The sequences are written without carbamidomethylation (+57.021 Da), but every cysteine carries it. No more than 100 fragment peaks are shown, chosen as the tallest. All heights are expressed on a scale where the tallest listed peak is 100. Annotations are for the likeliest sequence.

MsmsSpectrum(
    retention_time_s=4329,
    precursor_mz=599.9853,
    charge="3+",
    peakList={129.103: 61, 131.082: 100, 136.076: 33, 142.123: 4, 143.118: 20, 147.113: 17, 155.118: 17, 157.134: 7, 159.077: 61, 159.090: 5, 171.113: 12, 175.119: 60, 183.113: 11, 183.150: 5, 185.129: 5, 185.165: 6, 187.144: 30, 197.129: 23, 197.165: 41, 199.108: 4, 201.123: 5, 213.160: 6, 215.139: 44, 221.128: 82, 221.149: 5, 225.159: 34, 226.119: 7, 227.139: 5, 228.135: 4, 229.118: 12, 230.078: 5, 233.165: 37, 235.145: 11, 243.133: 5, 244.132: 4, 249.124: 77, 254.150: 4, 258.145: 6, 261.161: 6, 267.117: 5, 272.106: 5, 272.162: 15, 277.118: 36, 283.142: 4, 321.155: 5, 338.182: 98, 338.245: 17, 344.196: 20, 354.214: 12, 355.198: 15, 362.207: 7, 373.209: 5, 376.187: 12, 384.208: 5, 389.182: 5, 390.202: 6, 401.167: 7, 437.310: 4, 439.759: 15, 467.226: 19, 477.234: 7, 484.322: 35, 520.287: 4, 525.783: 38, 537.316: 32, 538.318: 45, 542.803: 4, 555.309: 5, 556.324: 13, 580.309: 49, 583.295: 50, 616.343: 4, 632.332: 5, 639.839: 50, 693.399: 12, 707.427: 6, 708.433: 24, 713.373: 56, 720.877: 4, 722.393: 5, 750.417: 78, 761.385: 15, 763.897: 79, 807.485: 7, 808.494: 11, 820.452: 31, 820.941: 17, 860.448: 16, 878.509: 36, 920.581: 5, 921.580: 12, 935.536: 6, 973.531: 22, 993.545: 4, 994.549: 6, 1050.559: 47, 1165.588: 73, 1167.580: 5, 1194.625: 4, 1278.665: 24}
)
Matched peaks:
| m/z | ion |
|---|---|
| 131.082 | a2+ |
| 136.076 | immonium Y |
| 143.118 | GI-CO internal |
| 157.134 | AI-CO internal |
| 159.077 | b2+ |
| 171.113 | GI internal |
| 175.119 | y1+ |
| 185.129 | AI internal |
| 187.144 | IT-CO internal |
| 197.129 | IT-H2O internal |
| 201.123 | ID-CO internal |
| 215.139 | IT internal |
| 221.128 | TF-CO internal |
| 229.118 | ID internal |
| 233.165 | FI-CO internal |
| 243.133 | LE internal |
| 244.132 | DK internal |
| 249.124 | TF internal |
| 254.150 | b3-H2O+ |
| 261.161 | FI internal |
| 272.162 | b3+ |
| 321.155 | y2-NH3+ |
| 338.182 | y2+ |
| 344.196 | ITF-H2O internal |
| 355.198 | b4-H2O+ |
| 362.207 | ITF internal |
| 373.209 | b4+ |
| 376.187 | FID internal |
| 401.167 | IDGD internal |
| 439.759 | y7++ |
| 467.226 | y3+ |
| 477.234 | TFID internal |
| 525.783 | y9++ |
| 580.309 | y4+ |
| 583.295 | y10++ |
| 639.839 | y11++ |
| 693.399 | y5+ |
| 713.373 | y12++ |
| 750.417 | y6+ |
| 763.897 | y13++ |
| 878.509 | y7+ |
| 993.545 | y8+ |
| 1050.559 | y9+ |
| 1165.588 | y10+ |
| 1278.665 | y11+ |
Peptide candidates:
#1 SAITFIDGDKGILEYR, 0.99
Molecular formula: C81H128N20O26
Mass error: +1.8 ppm
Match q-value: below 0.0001
Protein: Citrate synthase (gltA, Q1D6L0)

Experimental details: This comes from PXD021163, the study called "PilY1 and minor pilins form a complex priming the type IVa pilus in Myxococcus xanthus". The material is from Myxococcus xanthus DK 1622. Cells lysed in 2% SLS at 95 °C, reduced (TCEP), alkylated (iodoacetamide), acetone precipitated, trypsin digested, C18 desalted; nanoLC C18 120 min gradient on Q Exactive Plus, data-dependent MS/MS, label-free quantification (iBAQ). Recorded for this sample: strain: DK1622 derivative. Proteolysis was carried out with trypsin.